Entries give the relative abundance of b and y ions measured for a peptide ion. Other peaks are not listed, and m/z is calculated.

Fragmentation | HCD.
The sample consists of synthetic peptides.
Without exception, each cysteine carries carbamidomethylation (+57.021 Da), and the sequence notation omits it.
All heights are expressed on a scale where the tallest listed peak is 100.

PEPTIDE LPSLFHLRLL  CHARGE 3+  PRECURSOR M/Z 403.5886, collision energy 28
132.102	5	y1
211.144	3	b2
298.176	10	b3
326.219	12	y5 2+
399.753	13	y6 2+
401.287	10	y3
456.295	9	y7 2+
482.790	3	b8 2+
499.811	52	y8 2+
514.371	23	y4
539.332	5	b9 2+
548.337	100	y9 2+
651.430	33	y5
695.388	3	b6
798.498	31	y6
911.583	10	y7
998.615	12	y8

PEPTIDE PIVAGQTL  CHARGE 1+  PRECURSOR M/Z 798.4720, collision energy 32
132.102	5	y1
211.144	100	b2
233.150	11	y2
310.213	91	b3
361.208	3	y3
381.250	48	b4
438.271	17	b5
489.267	10	y5
566.330	34	b6
588.335	10	y6
667.377	20	b7

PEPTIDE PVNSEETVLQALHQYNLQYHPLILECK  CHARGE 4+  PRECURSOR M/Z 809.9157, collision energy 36
147.113	15	y1
197.128	59	b2
307.143	63	y2
311.171	28	b3
398.203	4	b4
436.186	18	y3
527.246	4	b5
549.270	34	y4
656.289	16	b6
662.354	22	y5
757.336	4	b7
775.438	11	y6
855.428	4	b15 2+
872.491	100	y7
912.450	4	b16 2+
969.489	13	b9
978.493	14	y15 2+
1009.550	15	y8
1035.036	7	y16 2+
1070.554	4	y17 2+
1097.547	3	b10
1172.613	11	y9
1191.125	5	y19 2+
1291.183	3	y21 2+
1690.862	8	y13

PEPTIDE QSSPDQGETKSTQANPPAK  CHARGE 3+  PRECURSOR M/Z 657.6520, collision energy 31
147.113	12	y1
216.098	31	b2
303.130	11	b3
315.203	19	y3
412.255	100	y4
515.210	3	b5
521.288	9	y10 2+
526.298	12	y5
571.812	22	y11 2+
597.336	23	y6
636.333	3	y12 2+
664.844	58	y13 2+
725.394	19	y7
728.873	37	y14 2+
786.387	34	y15 2+
826.442	22	y8
834.913	74	y16 2+
878.429	47	y17 2+
913.474	40	y9
921.945	19	y18 2+
1041.569	4	y10
1142.616	4	y11
1328.680	3	y13

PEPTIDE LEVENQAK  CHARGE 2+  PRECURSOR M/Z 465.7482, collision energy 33
147.113	24	y1
218.150	9	y2
243.134	53	b2
344.685	9	y6 2+
346.208	7	y3
460.251	29	y4
589.294	37	y5
688.362	100	y6
817.405	36	y7

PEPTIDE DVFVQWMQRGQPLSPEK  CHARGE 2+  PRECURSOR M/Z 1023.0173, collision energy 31
147.113	13	y1
215.103	17	b2
276.155	9	y2
362.171	48	b3
373.208	100	y3
460.240	50	y4
461.239	26	b4
589.298	4	b5
670.377	48	y6
688.332	2	b11 2+
728.872	4	y12 2+
775.377	7	b6
792.901	7	y13 2+
793.401	7	b13 2+
842.435	7	y14 2+
855.457	4	y8
915.970	9	y15 2+
965.504	4	y16 2+
1011.558	4	y9
1139.617	7	y10
1190.578	4	b9
1247.599	2	b10
1270.657	11	y11
1375.658	30	b11
1456.737	11	y12
1584.795	7	y13
1585.794	15	b13
1672.826	15	b14